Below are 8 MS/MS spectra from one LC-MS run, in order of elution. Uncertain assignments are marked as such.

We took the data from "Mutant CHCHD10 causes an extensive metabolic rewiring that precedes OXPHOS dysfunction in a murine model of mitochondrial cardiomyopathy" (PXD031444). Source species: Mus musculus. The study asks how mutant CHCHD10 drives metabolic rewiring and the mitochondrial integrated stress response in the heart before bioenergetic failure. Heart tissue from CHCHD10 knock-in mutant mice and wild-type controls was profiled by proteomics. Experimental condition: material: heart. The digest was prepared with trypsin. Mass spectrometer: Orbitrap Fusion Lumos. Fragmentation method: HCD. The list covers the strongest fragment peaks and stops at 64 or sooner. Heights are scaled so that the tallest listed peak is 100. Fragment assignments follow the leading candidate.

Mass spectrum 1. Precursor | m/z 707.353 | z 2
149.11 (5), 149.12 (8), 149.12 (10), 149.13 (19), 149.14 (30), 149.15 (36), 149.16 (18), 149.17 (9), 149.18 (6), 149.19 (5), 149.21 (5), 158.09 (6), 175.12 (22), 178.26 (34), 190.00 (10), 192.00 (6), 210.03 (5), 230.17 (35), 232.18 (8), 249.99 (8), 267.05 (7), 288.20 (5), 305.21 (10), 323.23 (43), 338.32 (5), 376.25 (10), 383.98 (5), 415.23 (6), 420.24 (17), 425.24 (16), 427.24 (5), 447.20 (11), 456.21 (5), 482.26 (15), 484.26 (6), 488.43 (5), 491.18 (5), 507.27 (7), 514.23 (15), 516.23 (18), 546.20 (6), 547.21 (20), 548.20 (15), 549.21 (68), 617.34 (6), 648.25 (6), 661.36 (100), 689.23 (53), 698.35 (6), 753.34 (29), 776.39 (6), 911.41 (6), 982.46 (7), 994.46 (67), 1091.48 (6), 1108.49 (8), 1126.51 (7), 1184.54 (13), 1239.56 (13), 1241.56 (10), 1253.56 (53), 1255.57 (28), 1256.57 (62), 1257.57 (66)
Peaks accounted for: 175.12 (y1 +R), 288.20 (y2 +I), 661.36 (y7), 776.39 (y8 +D), 994.46 (y10 +SM), 420.24 (b1 +(tmtpro)-D), 507.27 (b2 +S), 753.34 (b4 +MD), 911.41 (b6 +TG), 982.46 (b7 +A), 1126.51 (b9 +GS), 158.09 (y1-NH3), 415.23 (y4-NH3), 1108.49 (b9-H2O), 698.35 (prec-H2O++), 305.21 (cleaved tag)
Call: (tmtpro)-DSMDTGAGSIR (99%)
Elemental formula: C50[13C]7H97N15[15N]2O22S | Bond coverage: 8 of 10 | From protein: ATPase inhibitor, mitochondrial (Atp5if1, O35143) | Location: 31-41 | Peptide ends: one end was not made by the enzyme

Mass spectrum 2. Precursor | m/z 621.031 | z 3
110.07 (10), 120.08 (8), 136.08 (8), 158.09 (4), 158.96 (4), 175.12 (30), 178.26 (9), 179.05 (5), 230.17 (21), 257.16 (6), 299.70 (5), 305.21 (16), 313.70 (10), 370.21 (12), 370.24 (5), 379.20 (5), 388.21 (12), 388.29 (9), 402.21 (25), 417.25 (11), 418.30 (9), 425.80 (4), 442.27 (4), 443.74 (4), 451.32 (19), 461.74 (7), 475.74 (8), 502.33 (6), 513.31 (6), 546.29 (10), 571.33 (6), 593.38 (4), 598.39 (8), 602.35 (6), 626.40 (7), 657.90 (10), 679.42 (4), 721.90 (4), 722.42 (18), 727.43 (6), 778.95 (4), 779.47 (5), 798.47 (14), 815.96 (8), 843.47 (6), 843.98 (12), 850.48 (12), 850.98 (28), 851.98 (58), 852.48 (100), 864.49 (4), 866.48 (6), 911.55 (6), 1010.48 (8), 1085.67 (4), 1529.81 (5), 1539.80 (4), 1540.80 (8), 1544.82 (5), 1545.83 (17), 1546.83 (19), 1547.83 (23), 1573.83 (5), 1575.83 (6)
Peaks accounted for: 175.12 (y1 +R), 417.25 (y3 +LE), 546.29 (y4 +E), 1010.48 (y8), 721.90 (y9++ +K(tmtpro)), 418.30 (b1 +(tmtpro)-L), 425.80 (b2++ +K(tmtpro)), 593.38 (b5++ +STF), 657.90 (b6++ +E), 722.42 (b7++ +E), 158.09 (y1-NH3), 120.08 (F immonium), 305.21 (cleaved tag)
Call: (tmtpro)-LK(tmtpro)STFEELER selected as M+1 (99%)
Elemental formula: C71[13C]14H140N16[15N]4O25 | Bond coverage: 6 of 9 | From protein: Nexilin (Nexn, Q7TPW1) | Location: 178-187

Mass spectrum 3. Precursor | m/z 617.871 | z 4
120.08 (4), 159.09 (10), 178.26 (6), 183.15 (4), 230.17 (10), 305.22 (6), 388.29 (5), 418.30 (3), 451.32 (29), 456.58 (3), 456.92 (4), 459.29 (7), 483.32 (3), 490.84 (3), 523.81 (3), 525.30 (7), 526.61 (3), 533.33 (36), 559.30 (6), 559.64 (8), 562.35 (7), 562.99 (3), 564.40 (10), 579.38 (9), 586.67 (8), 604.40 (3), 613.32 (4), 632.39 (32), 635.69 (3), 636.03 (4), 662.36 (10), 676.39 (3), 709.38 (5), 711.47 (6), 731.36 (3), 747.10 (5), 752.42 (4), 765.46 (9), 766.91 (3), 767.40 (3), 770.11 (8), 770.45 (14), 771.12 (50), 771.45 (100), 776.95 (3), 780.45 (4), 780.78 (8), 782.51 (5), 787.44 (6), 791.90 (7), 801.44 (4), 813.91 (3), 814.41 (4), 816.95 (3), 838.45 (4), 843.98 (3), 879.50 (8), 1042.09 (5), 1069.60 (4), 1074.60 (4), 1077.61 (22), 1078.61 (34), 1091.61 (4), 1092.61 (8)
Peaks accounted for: 451.32 (y1 +K(tmtpro)), 564.40 (y2 +L), 711.47 (y3 +F), 782.51 (y4 +A), 523.81 (y6++ +E(na)I), 752.42 (y10++), 816.95 (y11++ +E), 483.32 (b3++ +(tmtpro)-K(tmtpro)VE), 787.44 (b8++), 843.98 (b9++ +I), 879.50 (b10++ +A), 120.08 (F immonium), 305.22 (cleaved tag)
Call: (tmtpro)-K(tmtpro)VESLQEEIAFLK(tmtpro) with a sodium ion in place of a proton (+21.982 Da); the site is not settled (40%) or another sequence or form (60%)

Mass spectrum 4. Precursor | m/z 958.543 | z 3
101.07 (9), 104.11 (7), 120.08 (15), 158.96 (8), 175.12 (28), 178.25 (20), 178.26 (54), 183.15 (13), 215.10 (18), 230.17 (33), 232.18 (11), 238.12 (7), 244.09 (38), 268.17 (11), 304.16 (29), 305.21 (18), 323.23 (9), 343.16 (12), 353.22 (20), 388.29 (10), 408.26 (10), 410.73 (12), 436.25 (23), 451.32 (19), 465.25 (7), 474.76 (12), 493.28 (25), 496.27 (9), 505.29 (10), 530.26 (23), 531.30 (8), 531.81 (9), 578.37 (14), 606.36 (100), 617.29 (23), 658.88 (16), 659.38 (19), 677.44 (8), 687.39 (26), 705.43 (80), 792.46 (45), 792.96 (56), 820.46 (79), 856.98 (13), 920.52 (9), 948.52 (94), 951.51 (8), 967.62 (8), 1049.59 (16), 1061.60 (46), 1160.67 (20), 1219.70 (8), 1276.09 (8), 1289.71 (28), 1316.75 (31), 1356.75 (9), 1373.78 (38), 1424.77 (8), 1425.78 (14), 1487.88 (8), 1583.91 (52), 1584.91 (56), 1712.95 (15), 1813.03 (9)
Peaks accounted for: 175.12 (y1 +R), 304.16 (y2 +E), 530.26 (y4 +PE), 617.29 (y5 +S), 1049.59 (y6 +K(tmtpro)), 1219.70 (y8 +GI), 1316.75 (y9 +P), 658.88 (y9++), 1373.78 (y10 +G), 687.39 (y10++), 1583.91 (y12 +PL), 792.46 (y12++), 1712.95 (y13 +E), 856.98 (y13++), 436.25 (b1 +(tmtpro)-M), 493.28 (b2 +G), 606.36 (b3 +L), 705.43 (b4 +V), 820.46 (b5 +D), 948.52 (b6 +Q), 1061.60 (b7 +L), 1160.67 (b8 +V), 1289.71 (b9 +E), 1356.75 (y10-NH3), 408.26 (a1), 578.37 (a3), 677.44 (a4), 920.52 (a6), 215.10 (int. VD), 244.09 (int. DQ), 268.17 (int. PLG), 343.16 (int. VDQ), 101.07 (Q immonium), 305.21 (cleaved tag), 659.38 (y9++ isotope), 792.96 (y12++ isotope), 1584.91 (y12 isotope)
Call: (tmtpro)-MGLVDQLVEPLGPGIK(tmtpro)SPEER selected as M+1 (99%)
Elemental formula: C115[13C]14H216N28[15N]4O38S | Bond coverage: 17 of 20 | From protein: Trifunctional enzyme subunit alpha, mitochondrial (Hadha, Q8BMS1) | Location: 215-235

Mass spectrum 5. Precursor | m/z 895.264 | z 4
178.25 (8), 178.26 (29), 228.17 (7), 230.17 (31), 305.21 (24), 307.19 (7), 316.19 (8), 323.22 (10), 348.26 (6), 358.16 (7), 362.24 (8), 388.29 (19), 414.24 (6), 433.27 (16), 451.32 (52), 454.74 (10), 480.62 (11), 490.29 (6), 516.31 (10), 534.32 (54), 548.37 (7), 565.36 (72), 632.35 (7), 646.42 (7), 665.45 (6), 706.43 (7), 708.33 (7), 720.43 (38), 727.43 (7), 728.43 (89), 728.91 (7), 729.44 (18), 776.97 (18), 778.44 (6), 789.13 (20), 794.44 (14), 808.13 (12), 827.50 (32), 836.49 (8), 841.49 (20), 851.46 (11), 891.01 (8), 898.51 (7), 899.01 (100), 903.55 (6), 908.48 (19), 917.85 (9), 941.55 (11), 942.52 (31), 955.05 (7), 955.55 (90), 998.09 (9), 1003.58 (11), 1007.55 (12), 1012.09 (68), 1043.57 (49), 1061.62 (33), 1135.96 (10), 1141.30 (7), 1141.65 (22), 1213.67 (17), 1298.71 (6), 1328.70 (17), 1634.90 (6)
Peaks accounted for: 451.32 (y1 +K(tmtpro)), 565.36 (y2 +N), 728.43 (y3 +Y), 827.50 (y4 +V), 942.52 (y5 +D), 1043.57 (y6 +T), 1213.67 (y8 +GL), 1328.70 (y9 +D), 789.13 (b17+++), 808.13 (b18+++ +G), 917.85 (b21+++ +LTD), 794.44 (b13-H2O++), 891.01 (prec-NH3++++), 358.16 (int. LED), 646.42 (int. GGVK(tmtpro)), 305.21 (cleaved tag)
Call: GATPYGGVK(tmtpro)LEDLIVK(tmtpro)DGLTDVYNK(tmtpro) (90%)
Elemental formula: C144[13C]21H268N32[15N]6O48 | Bond coverage: 9 of 24 | From protein: Acetyl-CoA acetyltransferase, mitochondrial (Acat1, Q8QZT1) | Location: 163-187

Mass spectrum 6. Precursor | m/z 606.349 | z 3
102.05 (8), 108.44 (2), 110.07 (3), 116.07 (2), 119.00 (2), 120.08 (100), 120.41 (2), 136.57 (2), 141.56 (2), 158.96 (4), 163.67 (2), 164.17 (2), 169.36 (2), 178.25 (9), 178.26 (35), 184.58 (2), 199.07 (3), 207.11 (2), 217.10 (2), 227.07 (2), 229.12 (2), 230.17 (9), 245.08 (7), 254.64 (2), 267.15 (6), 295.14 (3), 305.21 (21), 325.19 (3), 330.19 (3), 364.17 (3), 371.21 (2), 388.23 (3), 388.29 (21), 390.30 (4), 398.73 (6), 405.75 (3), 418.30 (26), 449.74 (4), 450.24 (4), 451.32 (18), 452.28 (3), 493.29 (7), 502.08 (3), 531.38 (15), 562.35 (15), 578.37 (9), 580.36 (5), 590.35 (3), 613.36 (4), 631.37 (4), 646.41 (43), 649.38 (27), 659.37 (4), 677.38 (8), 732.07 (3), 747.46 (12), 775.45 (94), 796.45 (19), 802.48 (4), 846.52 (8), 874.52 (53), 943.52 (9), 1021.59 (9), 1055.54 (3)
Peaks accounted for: 451.32 (y1 +K(tmtpro)), 580.36 (y2 +E), 649.38 (y3 +S(-h2o)), 325.19 (y3++), 796.45 (y4 +F), 398.73 (y4++), 943.52 (y5 +F), 418.30 (b1 +(tmtpro)-L), 531.38 (b2 +L), 646.41 (b3 +D), 775.45 (b4 +E), 874.52 (b5 +V), 1021.59 (b6 +F), 562.35 (y2-H2O), 631.37 (y3-H2O), 390.30 (a1), 747.46 (a4), 846.52 (a5), 199.07 (int. S(-h2o)E), 217.10 (int. FS(-h2o)), 227.07 (int. DE-H2O), 229.12 (int. LD), 245.08 (int. DE), 267.15 (int. FF-CO), 295.14 (int. FF), 364.17 (int. FFS(-h2o)), 102.05 (E immonium), 120.08 (F immonium), 305.21 (cleaved tag)
Call: (tmtpro)-LLDEVFFS(-h2o)EK(tmtpro) (80%) or (tmtpro)-LLDEVFFSE(-h2o)K(tmtpro) (10%)
From protein: Proteasome subunit alpha type-4 (Psma4, Q9R1P0) | Location: 55-64

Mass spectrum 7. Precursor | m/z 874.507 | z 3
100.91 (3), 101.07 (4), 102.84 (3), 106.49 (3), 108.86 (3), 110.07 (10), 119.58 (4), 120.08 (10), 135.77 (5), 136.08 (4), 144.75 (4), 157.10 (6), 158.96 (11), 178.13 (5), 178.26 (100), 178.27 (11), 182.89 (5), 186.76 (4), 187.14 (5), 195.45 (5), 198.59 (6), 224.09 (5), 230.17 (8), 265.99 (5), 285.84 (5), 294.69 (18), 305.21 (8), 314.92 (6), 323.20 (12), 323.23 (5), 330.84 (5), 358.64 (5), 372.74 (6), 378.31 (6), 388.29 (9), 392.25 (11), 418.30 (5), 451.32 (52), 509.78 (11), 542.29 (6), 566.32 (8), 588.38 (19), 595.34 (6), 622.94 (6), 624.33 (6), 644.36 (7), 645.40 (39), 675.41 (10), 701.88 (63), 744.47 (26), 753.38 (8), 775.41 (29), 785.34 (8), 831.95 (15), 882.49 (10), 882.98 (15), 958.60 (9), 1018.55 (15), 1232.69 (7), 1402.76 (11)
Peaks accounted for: 451.32 (y1 +K(tmtpro)), 588.38 (y2 +H), 294.69 (y2++), 645.40 (y3 +G), 323.20 (y3++), 744.47 (y4 +V), 372.74 (y4++), 958.60 (y6 +TI), 675.41 (b3 +(tmtpro)-RVD), 1018.55 (b6 +VED), 509.78 (b6++), 566.32 (b7++ +L), 644.36 (b9++ +GV), 1402.76 (b10 +D), 701.88 (b10++), 775.41 (b11++ +F), 831.95 (b12++ +L), 882.49 (b13++ +T), 157.10 (int. GV), 110.07 (H immonium), 120.08 (F immonium), 305.21 (cleaved tag), 882.98 (b13++ isotope)
Call: (tmtpro)-RVDVEDLGVDFLTIVGHK(tmtpro) selected as M+1 (99%)
Elemental formula: C106[13C]14H196N26[15N]4O34 | Bond coverage: 12 of 17 | From protein: Selenocysteine lyase (Scly, Q9JLI6) | Location: 230-247

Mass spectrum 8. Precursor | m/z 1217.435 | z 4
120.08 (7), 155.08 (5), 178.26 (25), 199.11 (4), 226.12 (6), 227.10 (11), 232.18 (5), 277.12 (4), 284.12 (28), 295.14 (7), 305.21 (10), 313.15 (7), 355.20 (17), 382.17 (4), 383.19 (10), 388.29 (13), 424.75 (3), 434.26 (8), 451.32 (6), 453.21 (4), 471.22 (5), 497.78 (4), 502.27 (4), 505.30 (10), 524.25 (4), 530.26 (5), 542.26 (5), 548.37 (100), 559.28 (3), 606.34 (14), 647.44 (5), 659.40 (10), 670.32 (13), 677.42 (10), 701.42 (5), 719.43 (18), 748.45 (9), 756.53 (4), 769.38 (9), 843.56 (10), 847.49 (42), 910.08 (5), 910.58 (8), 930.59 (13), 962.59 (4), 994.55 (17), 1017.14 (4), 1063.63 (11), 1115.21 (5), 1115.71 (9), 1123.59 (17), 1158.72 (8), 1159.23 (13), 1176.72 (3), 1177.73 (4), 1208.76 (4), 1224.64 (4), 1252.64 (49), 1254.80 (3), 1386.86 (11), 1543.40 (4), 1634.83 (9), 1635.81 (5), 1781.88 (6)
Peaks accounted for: 451.32 (y1 +K(tmtpro)), 548.37 (y2 +P), 677.42 (y3 +E), 748.45 (y4 +A), 962.59 (y6 +LT), 1063.63 (y7 +T), 1176.72 (y8 +I), 1386.86 (y10 +PL), 910.08 (y11++ +K(tmtpro)), 1115.21 (y15++), 1158.72 (y16++ +S), 434.26 (b1 +(tmtpro)-E), 505.30 (b2 +A), 606.34 (b3 +T), 719.43 (b4 +L), 847.49 (b5 +Q), 994.55 (b6 +F), 1123.59 (b7 +E), 1252.64 (b8 +E), 1634.83 (b12), 1781.88 (b13 +F), 659.40 (y3-H2O), 701.42 (b4-H2O), 1224.64 (a8), 155.08 (int. PG), 199.11 (int. EP-CO), 226.12 (int. PGA), 227.10 (int. EP), 277.12 (int. FE), 284.12 (int. PEG), 313.15 (int. PGAS), 383.19 (int. PEGV), 471.22 (int. PGASSA), 530.26 (int. PEGVF), 647.44 (int. TIK(tmtpro)), 756.53 (int. IK(tmtpro)PL), 843.56 (int. PVTIK(tmtpro)), 120.08 (F immonium), 305.21 (cleaved tag), 910.58 (y11++ isotope), 1115.71 (y15++ isotope), 1159.23 (y16++ isotope), 1177.73 (y8 isotope)
Call: (tmtpro)-EATLQFEEPEGVFPGASSAAQVSPVTIK(tmtpro)PLITLTAEPK(tmtpro) selected as M+1 (95%)
Elemental formula: C203[13C]21H361N45[15N]6O67 | Bond coverage: 21 of 37 | From protein: Titin (Ttn, A2ASS6) | Location: 3848-3885